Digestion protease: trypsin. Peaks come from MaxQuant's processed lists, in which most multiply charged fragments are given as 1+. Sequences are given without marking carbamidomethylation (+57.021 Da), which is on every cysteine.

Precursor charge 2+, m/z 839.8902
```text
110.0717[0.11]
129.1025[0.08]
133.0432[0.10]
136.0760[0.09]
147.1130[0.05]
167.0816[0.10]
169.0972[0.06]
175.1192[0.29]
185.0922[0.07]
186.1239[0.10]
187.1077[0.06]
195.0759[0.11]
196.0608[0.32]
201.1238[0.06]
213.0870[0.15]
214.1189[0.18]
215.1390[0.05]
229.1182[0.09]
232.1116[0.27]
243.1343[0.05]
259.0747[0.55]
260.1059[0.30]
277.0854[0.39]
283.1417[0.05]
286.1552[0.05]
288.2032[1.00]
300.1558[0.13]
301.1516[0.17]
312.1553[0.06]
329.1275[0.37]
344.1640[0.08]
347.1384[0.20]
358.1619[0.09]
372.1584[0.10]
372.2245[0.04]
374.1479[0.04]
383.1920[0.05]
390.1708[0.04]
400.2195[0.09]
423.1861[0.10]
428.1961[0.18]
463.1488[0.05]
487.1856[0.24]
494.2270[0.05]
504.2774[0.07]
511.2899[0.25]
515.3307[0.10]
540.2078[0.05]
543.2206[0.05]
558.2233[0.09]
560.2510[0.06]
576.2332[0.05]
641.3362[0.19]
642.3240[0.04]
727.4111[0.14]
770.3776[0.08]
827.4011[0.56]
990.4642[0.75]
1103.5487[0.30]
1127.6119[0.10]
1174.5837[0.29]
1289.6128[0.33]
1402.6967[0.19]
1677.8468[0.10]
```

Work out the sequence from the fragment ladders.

Taking the precursor at m/z 839.8902 with its charge of 2+, we get a neutral mass of 1677.766 Da.

y ions read from the C-terminal end; the starting point is water plus a proton (19.018):
y1 175.1192: +156.1014 = R
y2 288.2032: +113.0840 = L/I
y4 504.2774: +216.0742 = a gap that could be D + T, or E + S
y5 641.3362: +137.0588 = H
y6 770.3776: +129.0414 = E
y7 827.4011: +57.0235 = G
y8 990.4642: +163.0631 = Y
y9 1103.5487: +113.0845 = L/I
y10 1174.5837: +71.0350 = A
y11 1289.6128: +115.0291 = D
y12 1402.6967: +113.0839 = L/I
Remaining mass between the last y ion and MH+: 276.08 = a gap that could be E + M(+15.99)

Reading from the N-terminal end, the b series starts at a proton (1.007):
b2 277.0854: +276.0781 = a gap that could be E + M(+15.99)
b3 390.1708: +113.0854 = L/I
b? 576.2332: +186.0624 = a gap that could be W, or A + D, or E + G

What the steps support is [276.0781]LDALYGEH[216.0742]LR; they leave the rest open. Mass does not tell L from I, so L stands for either.

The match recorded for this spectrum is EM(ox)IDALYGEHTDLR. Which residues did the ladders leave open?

Gap 276.0781 -> EM(ox) (276.078)
Gap 216.0742 -> TD (216.075)
Peptide mass: 1677.767 Da (calculated).

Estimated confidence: 0.99
Annotated peaks:
| m/z | ion |
|---|---|
| 110.0717 | immonium H |
| 136.0760 | immonium Y |
| 175.1192 | y1 |
| 201.1238 | int ID-CO |
| 213.0870 | b2-CH4SO |
| 229.1182 | int ID |
| 259.0747 | b2-H2O |
| 277.0854 | b2 |
| 288.2032 | y2 |
| 300.1558 | int IDA |
| 372.1584 | b3-H2O |
| 390.1708 | b3 |
| 487.1856 | b4-H2O |
| 504.2774 | y4 |
| 558.2233 | b5-H2O |
| 576.2332 | b5 |
| 641.3362 | y5 |
| 770.3776 | y6 |
| 827.4011 | y7 |
| 990.4642 | y8 |
| 1103.5487 | y9 |
| 1174.5837 | y10 |
| 1289.6128 | y11 |
| 1402.6967 | y12 |